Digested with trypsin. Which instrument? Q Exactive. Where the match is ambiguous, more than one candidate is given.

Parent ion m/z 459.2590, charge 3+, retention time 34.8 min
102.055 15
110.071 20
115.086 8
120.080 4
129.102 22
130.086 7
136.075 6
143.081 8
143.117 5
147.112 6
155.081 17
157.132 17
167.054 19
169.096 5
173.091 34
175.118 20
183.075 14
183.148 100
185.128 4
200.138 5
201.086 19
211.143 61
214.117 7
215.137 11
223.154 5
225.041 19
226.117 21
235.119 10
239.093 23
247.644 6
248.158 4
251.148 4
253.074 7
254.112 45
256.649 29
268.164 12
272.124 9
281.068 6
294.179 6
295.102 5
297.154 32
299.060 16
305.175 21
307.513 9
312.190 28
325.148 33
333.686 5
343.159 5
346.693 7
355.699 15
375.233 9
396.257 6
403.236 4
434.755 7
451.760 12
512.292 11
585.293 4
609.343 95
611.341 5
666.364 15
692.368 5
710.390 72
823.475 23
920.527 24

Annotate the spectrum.
  102.055 a1
  110.071 Imm-H
  115.086 internal AA-CO
  143.081 internal AA
  157.132 internal AI-CO
  173.091 a2
  175.118 y1
  183.075 b2-H2O
  183.148 internal IP-CO
  185.128 internal AI
  201.086 b2
  211.143 internal IP
  214.117 internal AAA
  215.137 internal IT
  235.119 internal PH
  247.644 y4-H2O 2+
  254.112 b3-H2O
  256.649 y4 2+
  272.124 b3
  294.179 internal PIT-H2O
  305.175 y5 2+
  312.190 internal PIT
  325.148 b4-H2O
  343.159 b4
  346.693 y6-H2O 2+
  355.699 y6 2+
  375.233 y3
  403.236 y7-H2O 2+
  451.760 y8-H2O 2+
  512.292 y4
  609.343 y5
  710.390 y6
  823.475 y7
  920.527 y8

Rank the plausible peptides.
{"EAAAIPITPHTVR": "99%"}

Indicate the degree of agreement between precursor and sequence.
We calculate m/z 459.2613, so the error is -4.9 ppm.